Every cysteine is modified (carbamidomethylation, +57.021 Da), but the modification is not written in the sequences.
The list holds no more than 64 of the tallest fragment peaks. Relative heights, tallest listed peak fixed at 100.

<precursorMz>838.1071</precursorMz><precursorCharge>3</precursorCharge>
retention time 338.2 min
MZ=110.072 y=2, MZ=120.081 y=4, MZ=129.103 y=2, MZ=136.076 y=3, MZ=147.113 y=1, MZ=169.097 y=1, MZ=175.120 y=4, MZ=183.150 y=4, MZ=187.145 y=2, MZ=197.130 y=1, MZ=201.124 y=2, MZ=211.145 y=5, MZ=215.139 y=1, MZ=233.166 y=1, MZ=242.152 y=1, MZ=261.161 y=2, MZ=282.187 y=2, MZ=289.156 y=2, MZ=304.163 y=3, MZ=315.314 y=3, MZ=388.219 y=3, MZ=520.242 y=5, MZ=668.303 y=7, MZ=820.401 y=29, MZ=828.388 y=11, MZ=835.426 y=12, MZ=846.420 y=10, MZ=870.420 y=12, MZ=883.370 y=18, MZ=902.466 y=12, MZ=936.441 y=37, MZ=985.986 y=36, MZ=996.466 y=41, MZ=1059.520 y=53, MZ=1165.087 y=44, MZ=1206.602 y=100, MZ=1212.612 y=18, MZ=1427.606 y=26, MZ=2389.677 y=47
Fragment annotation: 1206.60 = y(10)+ | 1059.52 = y(18)++ | 996.47 = y(8)+ | 936.44 = y(16)++ | 985.99 = y(17)++ | 883.37 = y(7)+ | 520.24 = y(4)+ | 211.15 = int PL | 183.15 = int PL-CO | 120.08 = imm. F | 175.12 = y(1)+ | 304.16 = y(2)+ | 261.16 = int LF | 201.12 = int LS | 242.15 = int QL | 233.17 = int LF-CO | 169.10 = int AP
Best match: LAPLFVAETTQLPLLSFESEER with a sodium ion in place of a proton (+21.982 Da) (unlocalised)
Match confidence: low

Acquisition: Species in the dataset: Homo sapiens and Toxoplasma gondii RH. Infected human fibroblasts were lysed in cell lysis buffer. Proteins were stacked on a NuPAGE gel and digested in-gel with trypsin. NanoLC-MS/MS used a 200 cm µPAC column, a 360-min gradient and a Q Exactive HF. Conditions of this sample: strain: RH AP2XII-1 mAID / AP2XI-2 mAID; material: infected human foreskin fibroblast cells; genotype: AP2XII-1 and AP2XI-2 conditional double knockdown (auxin-inducible degron); treatment: indole-3-acetic acid (AP2 depletion); time: 48 h; medium: DMEM with 10% fetal bovine serum. The peptides come from proteins digested with trypsin. Spectra were acquired on Q Exactive HF.